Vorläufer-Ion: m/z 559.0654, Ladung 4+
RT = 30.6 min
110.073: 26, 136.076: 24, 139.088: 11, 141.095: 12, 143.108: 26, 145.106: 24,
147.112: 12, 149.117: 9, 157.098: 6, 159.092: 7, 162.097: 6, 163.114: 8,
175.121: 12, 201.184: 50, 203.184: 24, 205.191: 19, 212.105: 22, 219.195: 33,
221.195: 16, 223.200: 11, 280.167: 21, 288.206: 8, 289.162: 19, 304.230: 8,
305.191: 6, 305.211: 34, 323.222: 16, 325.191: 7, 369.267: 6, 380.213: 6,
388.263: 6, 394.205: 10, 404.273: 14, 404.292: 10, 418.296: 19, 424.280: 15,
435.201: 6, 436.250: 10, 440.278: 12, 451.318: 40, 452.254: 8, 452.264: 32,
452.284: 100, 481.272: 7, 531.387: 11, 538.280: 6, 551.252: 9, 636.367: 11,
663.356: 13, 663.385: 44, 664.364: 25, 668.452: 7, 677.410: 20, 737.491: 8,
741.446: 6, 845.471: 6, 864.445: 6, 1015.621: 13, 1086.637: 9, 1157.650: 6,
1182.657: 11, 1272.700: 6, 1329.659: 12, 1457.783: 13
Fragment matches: 451.318 = y(1) +K(itraq8), 677.410 = y(3) +PE, 1182.657 = y(7), 1457.783 = y(9) +QF, 452.284 = b(1) +(itraq8)-F, 663.385 = b(3) +PN, 424.280 = a(1), 325.191 = internal PNI, 435.201 = internal YRD, 538.280 = internal FAYR, 136.076 = immonium Y
First choice: (itraq8)-FPNIQFAYRDPEK(itraq8)
Estimated probability: 0.90
Mods: an iTRAQ 8-plex tag on the N-terminus and an iTRAQ 8-plex tag on K13
Chemical formula: C90[13C]14H157N25[15N]2O27
Monoisotopic mass: 2232.2153 Da
Share of listed intensity explained: 28%
Bonds covered: 6 of 12
Protein match: Structural maintenance of chromosomes protein (SMC2, A0ABI7WPC4)
Residues: 503-515
Taxon: Felis catus
Residues the ladder does not order: P2-N3, Q5-F6, A7-D10, P11-E12

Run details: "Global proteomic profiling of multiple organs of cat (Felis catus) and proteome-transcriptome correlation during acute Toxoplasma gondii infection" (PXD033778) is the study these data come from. The sample was prepared from Felis catus. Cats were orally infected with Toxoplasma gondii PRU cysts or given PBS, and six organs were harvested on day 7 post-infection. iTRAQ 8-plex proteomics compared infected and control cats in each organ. Recorded for this sample: time: 7 days post-infection. The digestion used trypsin. The instrument was TripleTOF 5600.